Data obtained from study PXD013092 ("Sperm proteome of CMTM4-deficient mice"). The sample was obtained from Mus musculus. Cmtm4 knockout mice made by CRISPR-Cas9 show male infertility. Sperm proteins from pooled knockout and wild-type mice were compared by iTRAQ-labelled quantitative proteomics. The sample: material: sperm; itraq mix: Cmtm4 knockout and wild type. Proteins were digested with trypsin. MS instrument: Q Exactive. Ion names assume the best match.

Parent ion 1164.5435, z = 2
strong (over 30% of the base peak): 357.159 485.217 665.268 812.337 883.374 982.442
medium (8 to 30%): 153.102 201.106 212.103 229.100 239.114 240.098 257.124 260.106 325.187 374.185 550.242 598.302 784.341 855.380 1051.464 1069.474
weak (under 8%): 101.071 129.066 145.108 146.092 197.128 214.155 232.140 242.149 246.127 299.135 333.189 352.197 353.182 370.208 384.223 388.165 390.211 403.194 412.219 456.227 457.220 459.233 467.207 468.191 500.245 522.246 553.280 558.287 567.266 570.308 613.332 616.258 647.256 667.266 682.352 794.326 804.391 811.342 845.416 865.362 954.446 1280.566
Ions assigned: 101.07: imm. Q, 145.11: tag ion, 201.11: internal-MP-CO, 212.10: internal-PN, 214.16: internal-QI-CO, 229.10: internal-MP, 232.14: b1, 242.15: internal-QI, 257.12: internal-QQ, 260.11: internal-MQ, 299.14: internal-SPN, 325.19: internal-PNL, 333.19: b2, 357.16: internal-PMQ, 370.21: internal-QQI, 388.17: internal-MQQ, 390.21: b3, 412.22: internal-SPNL, 456.23: internal-PNLM, 485.22: internal-PMQQ, 522.25: a4, 550.24: b4, 553.28: internal-PNLMP, 558.29: y5-H2O, 598.30: internal-PMQQI, 647.26: b5-H2O, 665.27: b5, 784.34: a6, 794.33: b6-H2O, 804.39: y7, 812.34: b6, 855.38: a7, 865.36: b7-H2O, 883.37: b7, 954.45: a8, 982.44: b8, 1051.46: b9-H2O, 1069.47: b9, 1280.57: b11
First choice: [+144.1021]-STGC[+57.0215]DFAVSPNLMPMQQIST
Assignment confidence: 99%
PTMs: an iTRAQ 4-plex tag on the N-terminus and carbamidomethylation on C4; Molecular formula: C95[13C]3H158N25[15N]O33S3; Calculated monoisotopic mass: 2327.0718 Da; Precursor error: +0.3 ppm; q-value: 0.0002